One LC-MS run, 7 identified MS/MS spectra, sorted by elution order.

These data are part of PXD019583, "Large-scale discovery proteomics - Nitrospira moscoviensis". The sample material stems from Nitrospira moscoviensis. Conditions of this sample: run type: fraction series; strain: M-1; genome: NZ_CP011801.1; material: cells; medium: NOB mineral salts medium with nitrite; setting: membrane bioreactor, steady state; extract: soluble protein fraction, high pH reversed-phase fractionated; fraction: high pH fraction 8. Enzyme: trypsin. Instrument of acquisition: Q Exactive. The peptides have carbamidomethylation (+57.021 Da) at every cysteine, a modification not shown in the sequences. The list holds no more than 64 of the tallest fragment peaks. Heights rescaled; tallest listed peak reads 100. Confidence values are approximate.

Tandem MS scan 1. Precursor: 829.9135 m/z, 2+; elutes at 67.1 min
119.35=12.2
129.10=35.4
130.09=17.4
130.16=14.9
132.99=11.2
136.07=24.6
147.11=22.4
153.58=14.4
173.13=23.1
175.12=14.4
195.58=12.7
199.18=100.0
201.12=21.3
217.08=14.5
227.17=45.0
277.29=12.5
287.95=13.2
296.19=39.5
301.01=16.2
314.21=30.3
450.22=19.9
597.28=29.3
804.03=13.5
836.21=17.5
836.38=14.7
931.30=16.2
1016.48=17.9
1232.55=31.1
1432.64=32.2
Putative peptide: IISLSEYQQFSSEK
Chance of being right: 99%
Close rivals: none in contention
Marked peaks:
119.35=12.2 [unassigned]
129.10=35.4 [y1-18]
130.09=17.4 [y1-17]
130.16=14.9 [unassigned]
132.99=11.2 [unassigned]
136.07=24.6 [immonium Y]
147.11=22.4 [y1]
153.58=14.4 [unassigned]
173.13=23.1 [int(IS-28)]
175.12=14.4 [unassigned]
195.58=12.7 [unassigned]
199.18=100.0 [a2]
201.12=21.3 [int(IS)]
217.08=14.5 [int(SE)]
227.17=45.0 [b2]
277.29=12.5 [unassigned]
287.95=13.2 [unassigned]
296.19=39.5 [b3-18]
301.01=16.2 [unassigned]
314.21=30.3 [b3]
450.22=19.9 [y4]
597.28=29.3 [y5]
804.03=13.5 [unassigned]
836.21=17.5 [unassigned]
836.38=14.7 [y7-17]
931.30=16.2 [unassigned]
1016.48=17.9 [y8]
1232.55=31.1 [y10]
1432.64=32.2 [y12]

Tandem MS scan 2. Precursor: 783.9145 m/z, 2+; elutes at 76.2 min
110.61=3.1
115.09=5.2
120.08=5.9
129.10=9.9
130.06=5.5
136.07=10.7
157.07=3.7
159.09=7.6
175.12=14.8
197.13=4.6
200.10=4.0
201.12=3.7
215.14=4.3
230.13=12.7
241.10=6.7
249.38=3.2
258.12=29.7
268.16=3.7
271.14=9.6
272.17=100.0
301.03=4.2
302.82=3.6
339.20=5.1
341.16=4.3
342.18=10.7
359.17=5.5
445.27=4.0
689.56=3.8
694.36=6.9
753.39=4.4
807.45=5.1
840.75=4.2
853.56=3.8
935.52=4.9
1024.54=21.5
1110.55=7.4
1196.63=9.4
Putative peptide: WAITAPLQVEADPR
Chance of being right: 90%
Close rivals: none in contention
Marked peaks:
110.61=3.1 [unassigned]
115.09=5.2 [unassigned]
120.08=5.9 [unassigned]
129.10=9.9 [unassigned]
130.06=5.5 [unassigned]
136.07=10.7 [unassigned]
157.07=3.7 [unassigned]
159.09=7.6 [immonium W]
175.12=14.8 [y1]
197.13=4.6 [int(IT-18)]
200.10=4.0 [unassigned]
201.12=3.7 [unassigned]
215.14=4.3 [int(IT)]
230.13=12.7 [a2]
241.10=6.7 [unassigned]
249.38=3.2 [unassigned]
258.12=29.7 [b2]
268.16=3.7 [unassigned]
271.14=9.6 [unassigned]
272.17=100.0 [y2]
301.03=4.2 [unassigned]
302.82=3.6 [unassigned]
339.20=5.1 [int(PLQ)]
341.16=4.3 [unassigned]
342.18=10.7 [unassigned]
359.17=5.5 [unassigned]
445.27=4.0 [unassigned]
689.56=3.8 [unassigned]
694.36=6.9 [unassigned]
753.39=4.4 [unassigned]
807.45=5.1 [unassigned]
840.75=4.2 [unassigned]
853.56=3.8 [unassigned]
935.52=4.9 [unassigned]
1024.54=21.5 [y9]
1110.55=7.4 [unassigned]
1196.63=9.4 [y11]

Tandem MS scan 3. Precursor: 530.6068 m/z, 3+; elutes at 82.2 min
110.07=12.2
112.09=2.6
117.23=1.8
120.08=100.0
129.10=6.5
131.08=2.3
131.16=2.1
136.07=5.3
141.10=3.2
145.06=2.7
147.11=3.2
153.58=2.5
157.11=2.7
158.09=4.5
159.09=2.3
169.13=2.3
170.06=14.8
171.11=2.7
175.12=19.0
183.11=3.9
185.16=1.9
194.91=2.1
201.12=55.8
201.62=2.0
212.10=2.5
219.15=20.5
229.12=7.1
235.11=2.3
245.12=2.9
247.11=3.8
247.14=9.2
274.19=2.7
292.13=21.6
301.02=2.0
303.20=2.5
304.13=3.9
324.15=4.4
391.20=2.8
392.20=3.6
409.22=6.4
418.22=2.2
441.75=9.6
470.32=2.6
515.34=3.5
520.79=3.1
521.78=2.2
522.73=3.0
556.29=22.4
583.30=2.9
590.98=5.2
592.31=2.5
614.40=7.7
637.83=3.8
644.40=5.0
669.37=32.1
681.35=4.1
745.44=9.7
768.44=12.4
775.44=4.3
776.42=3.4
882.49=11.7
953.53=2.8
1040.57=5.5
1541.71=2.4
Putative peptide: DLSSFSAHMVQLVR
Chance of being right: 99%
Close rivals: none in contention
Marked peaks:
110.07=12.2 [immonium H]
112.09=2.6 [immonium R-17]
117.23=1.8 [unassigned]
120.08=100.0 [immonium F]
129.10=6.5 [unassigned]
131.08=2.3 [unassigned]
131.16=2.1 [unassigned]
136.07=5.3 [unassigned]
141.10=3.2 [unassigned]
145.06=2.7 [unassigned]
147.11=3.2 [unassigned]
153.58=2.5 [unassigned]
157.11=2.7 [y1-18]
158.09=4.5 [y1-17]
159.09=2.3 [unassigned]
169.13=2.3 [unassigned]
170.06=14.8 [unassigned]
171.11=2.7 [unassigned]
175.12=19.0 [y1]
183.11=3.9 [unassigned]
185.16=1.9 [unassigned]
194.91=2.1 [unassigned]
201.12=55.8 [a2]
201.62=2.0 [unassigned]
212.10=2.5 [unassigned]
219.15=20.5 [unassigned]
229.12=7.1 [b2]
235.11=2.3 [int(SF)]
245.12=2.9 [unassigned]
247.11=3.8 [unassigned]
247.14=9.2 [unassigned]
274.19=2.7 [y2]
292.13=21.6 [unassigned]
301.02=2.0 [unassigned]
303.20=2.5 [unassigned]
304.13=3.9 [unassigned]
324.15=4.4 [unassigned]
391.20=2.8 [unassigned]
392.20=3.6 [unassigned]
409.22=6.4 [unassigned]
418.22=2.2 [unassigned]
441.75=9.6 [y7^2+]
470.32=2.6 [unassigned]
515.34=3.5 [unassigned]
520.79=3.1 [y9^2+]
521.78=2.2 [unassigned]
522.73=3.0 [unassigned]
556.29=22.4 [unassigned]
583.30=2.9 [unassigned]
590.98=5.2 [unassigned]
592.31=2.5 [unassigned]
614.40=7.7 [y5]
637.83=3.8 [y11^2+]
644.40=5.0 [unassigned]
669.37=32.1 [unassigned]
681.35=4.1 [y12^2+]
745.44=9.7 [y6]
768.44=12.4 [unassigned]
775.44=4.3 [unassigned]
776.42=3.4 [unassigned]
882.49=11.7 [y7]
953.53=2.8 [y8]
1040.57=5.5 [y9]
1541.71=2.4 [unassigned]
Another precursor seems to contribute: SGFVLFFSR, 2+, precursor 530.28. Ions: b2 145.06, b3 292.13, y3 409.22, y4 556.29, y5 669.37, y6 768.44

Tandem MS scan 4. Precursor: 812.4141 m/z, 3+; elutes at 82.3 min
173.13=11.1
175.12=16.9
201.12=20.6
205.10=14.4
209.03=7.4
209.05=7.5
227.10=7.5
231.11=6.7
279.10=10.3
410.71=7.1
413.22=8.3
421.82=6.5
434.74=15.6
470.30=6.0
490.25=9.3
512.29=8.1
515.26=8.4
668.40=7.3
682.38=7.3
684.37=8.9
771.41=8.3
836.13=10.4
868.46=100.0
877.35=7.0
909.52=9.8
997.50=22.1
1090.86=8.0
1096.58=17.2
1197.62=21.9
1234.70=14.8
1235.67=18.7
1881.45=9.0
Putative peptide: FGANGLMVFTTVTVEPSATVHTR
Chance of being right: 90%
Close rivals: none in contention
Marked peaks:
173.13=11.1 [int(TV-28)]
175.12=16.9 [y1]
201.12=20.6 [int(TV)]
205.10=14.4 [b2]
209.03=7.4 [unassigned]
209.05=7.5 [unassigned]
227.10=7.5 [int(EP)]
231.11=6.7 [int(MV)]
279.10=10.3 [unassigned]
410.71=7.1 [unassigned]
413.22=8.3 [y3]
421.82=6.5 [unassigned]
434.74=15.6 [y8^2+]
470.30=6.0 [unassigned]
490.25=9.3 [y9-18^2+]
512.29=8.1 [y4]
515.26=8.4 [unassigned]
668.40=7.3 [unassigned]
682.38=7.3 [unassigned]
684.37=8.9 [y6]
771.41=8.3 [y7]
836.13=10.4 [unassigned]
868.46=100.0 [y8]
877.35=7.0 [unassigned]
909.52=9.8 [unassigned]
997.50=22.1 [y9]
1090.86=8.0 [unassigned]
1096.58=17.2 [y10]
1197.62=21.9 [y11]
1234.70=14.8 [unassigned]
1235.67=18.7 [unassigned]
1881.45=9.0 [unassigned]

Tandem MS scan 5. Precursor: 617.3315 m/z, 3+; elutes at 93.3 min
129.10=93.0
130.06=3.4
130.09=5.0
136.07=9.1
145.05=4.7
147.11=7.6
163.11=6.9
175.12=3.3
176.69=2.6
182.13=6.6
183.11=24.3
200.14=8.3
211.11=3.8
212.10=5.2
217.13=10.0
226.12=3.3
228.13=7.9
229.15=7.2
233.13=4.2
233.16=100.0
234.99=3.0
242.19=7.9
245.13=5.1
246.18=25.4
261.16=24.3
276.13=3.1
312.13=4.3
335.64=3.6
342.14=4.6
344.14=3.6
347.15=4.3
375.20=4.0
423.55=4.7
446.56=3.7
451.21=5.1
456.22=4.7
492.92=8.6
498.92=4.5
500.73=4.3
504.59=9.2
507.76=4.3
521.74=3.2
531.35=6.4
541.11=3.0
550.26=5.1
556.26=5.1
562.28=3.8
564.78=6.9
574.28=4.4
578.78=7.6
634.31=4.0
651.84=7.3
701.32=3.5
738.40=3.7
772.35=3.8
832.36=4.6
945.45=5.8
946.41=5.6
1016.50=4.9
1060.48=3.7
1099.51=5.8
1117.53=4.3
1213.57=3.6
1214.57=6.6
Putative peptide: FINPFSSHFEIATLKV
Chance of being right: 90%
Close rivals: none in contention
Marked peaks:
129.10=93.0 [unassigned]
130.06=3.4 [unassigned]
130.09=5.0 [unassigned]
136.07=9.1 [unassigned]
145.05=4.7 [unassigned]
147.11=7.6 [unassigned]
163.11=6.9 [unassigned]
175.12=3.3 [unassigned]
176.69=2.6 [unassigned]
182.13=6.6 [unassigned]
183.11=24.3 [unassigned]
200.14=8.3 [unassigned]
211.11=3.8 [unassigned]
212.10=5.2 [unassigned]
217.13=10.0 [unassigned]
226.12=3.3 [unassigned]
228.13=7.9 [unassigned]
229.15=7.2 [y2-17]
233.13=4.2 [unassigned]
233.16=100.0 [a2]
234.99=3.0 [unassigned]
242.19=7.9 [unassigned]
245.13=5.1 [unassigned]
246.18=25.4 [y2]
261.16=24.3 [b2]
276.13=3.1 [unassigned]
312.13=4.3 [int(SSH)]
335.64=3.6 [unassigned]
342.14=4.6 [unassigned]
344.14=3.6 [unassigned]
347.15=4.3 [unassigned]
375.20=4.0 [b3]
423.55=4.7 [unassigned]
446.56=3.7 [unassigned]
451.21=5.1 [unassigned]
456.22=4.7 [unassigned]
492.92=8.6 [unassigned]
498.92=4.5 [unassigned]
500.73=4.3 [unassigned]
504.59=9.2 [unassigned]
507.76=4.3 [unassigned]
521.74=3.2 [unassigned]
531.35=6.4 [y5]
541.11=3.0 [unassigned]
550.26=5.1 [unassigned]
556.26=5.1 [unassigned]
562.28=3.8 [unassigned]
564.78=6.9 [unassigned]
574.28=4.4 [unassigned]
578.78=7.6 [unassigned]
634.31=4.0 [unassigned]
651.84=7.3 [unassigned]
701.32=3.5 [unassigned]
738.40=3.7 [y13^2+]
772.35=3.8 [unassigned]
832.36=4.6 [unassigned]
945.45=5.8 [unassigned]
946.41=5.6 [unassigned]
1016.50=4.9 [unassigned]
1060.48=3.7 [b9-17]
1099.51=5.8 [unassigned]
1117.53=4.3 [unassigned]
1213.57=3.6 [unassigned]
1214.57=6.6 [unassigned]

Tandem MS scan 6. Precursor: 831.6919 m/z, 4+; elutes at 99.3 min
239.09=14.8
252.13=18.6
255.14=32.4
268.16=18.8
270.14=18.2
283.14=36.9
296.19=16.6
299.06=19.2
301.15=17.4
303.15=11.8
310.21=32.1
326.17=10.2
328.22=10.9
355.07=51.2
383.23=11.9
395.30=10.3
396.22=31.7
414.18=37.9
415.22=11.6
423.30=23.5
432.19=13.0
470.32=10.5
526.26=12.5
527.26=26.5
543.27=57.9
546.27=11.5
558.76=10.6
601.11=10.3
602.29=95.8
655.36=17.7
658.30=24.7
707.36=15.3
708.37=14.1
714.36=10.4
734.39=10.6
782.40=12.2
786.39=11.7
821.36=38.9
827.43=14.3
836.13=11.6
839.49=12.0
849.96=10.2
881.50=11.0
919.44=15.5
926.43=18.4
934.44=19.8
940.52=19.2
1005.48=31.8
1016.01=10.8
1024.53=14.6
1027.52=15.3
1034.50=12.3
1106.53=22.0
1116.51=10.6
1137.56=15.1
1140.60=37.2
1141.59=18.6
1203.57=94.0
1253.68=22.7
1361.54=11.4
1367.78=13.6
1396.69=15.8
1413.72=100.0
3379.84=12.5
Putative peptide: AGAMTIAELTACGKPVILIPLPTAIYDHQMK
Chance of being right: 85%
Close rivals: none in contention
Marked peaks:
239.09=14.8 [unassigned]
252.13=18.6 [int(PTA-18)]
255.14=32.4 [unassigned]
268.16=18.8 [unassigned]
270.14=18.2 [int(PTA)]
283.14=36.9 [unassigned]
296.19=16.6 [unassigned]
299.06=19.2 [unassigned]
301.15=17.4 [unassigned]
303.15=11.8 [unassigned]
310.21=32.1 [int(PVI)]
326.17=10.2 [unassigned]
328.22=10.9 [unassigned]
355.07=51.2 [unassigned]
383.23=11.9 [int(LPTA)]
395.30=10.3 [unassigned]
396.22=31.7 [unassigned]
414.18=37.9 [b5-18]
415.22=11.6 [int(TIAE)]
423.30=23.5 [int(PVIL)]
432.19=13.0 [b5]
470.32=10.5 [unassigned]
526.26=12.5 [unassigned]
527.26=26.5 [b6-18]
543.27=57.9 [y4]
546.27=11.5 [unassigned]
558.76=10.6 [unassigned]
601.11=10.3 [unassigned]
602.29=95.8 [y10^2+]
655.36=17.7 [unassigned]
658.30=24.7 [y5]
707.36=15.3 [y12^2+]
708.37=14.1 [unassigned]
714.36=10.4 [unassigned]
734.39=10.6 [unassigned]
782.40=12.2 [unassigned]
786.39=11.7 [b16^2+]
821.36=38.9 [y6]
827.43=14.3 [prec-17^4+]
836.13=11.6 [unassigned]
839.49=12.0 [unassigned]
849.96=10.2 [unassigned]
881.50=11.0 [unassigned]
919.44=15.5 [unassigned]
926.43=18.4 [unassigned]
934.44=19.8 [y7]
940.52=19.2 [unassigned]
1005.48=31.8 [y8]
1016.01=10.8 [unassigned]
1024.53=14.6 [unassigned]
1027.52=15.3 [unassigned]
1034.50=12.3 [unassigned]
1106.53=22.0 [y9]
1116.51=10.6 [unassigned]
1137.56=15.1 [unassigned]
1140.60=37.2 [unassigned]
1141.59=18.6 [unassigned]
1203.57=94.0 [y10]
1253.68=22.7 [unassigned]
1361.54=11.4 [unassigned]
1367.78=13.6 [unassigned]
1396.69=15.8 [y12-17]
1413.72=100.0 [y12]
3379.84=12.5 [unassigned]

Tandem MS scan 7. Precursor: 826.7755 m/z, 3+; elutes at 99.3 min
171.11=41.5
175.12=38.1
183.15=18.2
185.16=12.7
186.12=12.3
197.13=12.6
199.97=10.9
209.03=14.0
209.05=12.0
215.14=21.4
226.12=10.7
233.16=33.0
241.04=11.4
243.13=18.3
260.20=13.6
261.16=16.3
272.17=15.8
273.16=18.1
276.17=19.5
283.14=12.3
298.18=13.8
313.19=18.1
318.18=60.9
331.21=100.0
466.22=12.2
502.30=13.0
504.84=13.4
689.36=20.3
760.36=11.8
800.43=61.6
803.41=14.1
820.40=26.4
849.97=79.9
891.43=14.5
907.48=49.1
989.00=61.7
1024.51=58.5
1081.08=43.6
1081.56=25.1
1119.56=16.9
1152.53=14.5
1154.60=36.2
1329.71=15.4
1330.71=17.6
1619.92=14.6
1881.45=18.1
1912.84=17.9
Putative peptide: AVFLAYDVGGRPLSLVMTAADGVR
Chance of being right: 99%
Close rivals: none in contention
Marked peaks:
171.11=41.5 [b2]
175.12=38.1 [y1]
183.15=18.2 [unassigned]
185.16=12.7 [unassigned]
186.12=12.3 [unassigned]
197.13=12.6 [unassigned]
199.97=10.9 [unassigned]
209.03=14.0 [unassigned]
209.05=12.0 [unassigned]
215.14=21.4 [unassigned]
226.12=10.7 [unassigned]
233.16=33.0 [int(FL-28)]
241.04=11.4 [unassigned]
243.13=18.3 [unassigned]
260.20=13.6 [unassigned]
261.16=16.3 [int(FL)]
272.17=15.8 [unassigned]
273.16=18.1 [unassigned]
276.17=19.5 [unassigned]
283.14=12.3 [unassigned]
298.18=13.8 [int(PLS)]
313.19=18.1 [unassigned]
318.18=60.9 [b3]
331.21=100.0 [y3]
466.22=12.2 [unassigned]
502.30=13.0 [b5]
504.84=13.4 [unassigned]
689.36=20.3 [y7]
760.36=11.8 [unassigned]
800.43=61.6 [y16^2+]
803.41=14.1 [unassigned]
820.40=26.4 [y8]
849.97=79.9 [y17^2+]
891.43=14.5 [unassigned]
907.48=49.1 [y18^2+]
989.00=61.7 [y19^2+]
1024.51=58.5 [y20^2+]
1081.08=43.6 [y21^2+]
1081.56=25.1 [unassigned]
1119.56=16.9 [y11]
1152.53=14.5 [unassigned]
1154.60=36.2 [y22^2+]
1329.71=15.4 [y13]
1330.71=17.6 [y13 M+1]
1619.92=14.6 [unassigned]
1881.45=18.1 [unassigned]
1912.84=17.9 [unassigned]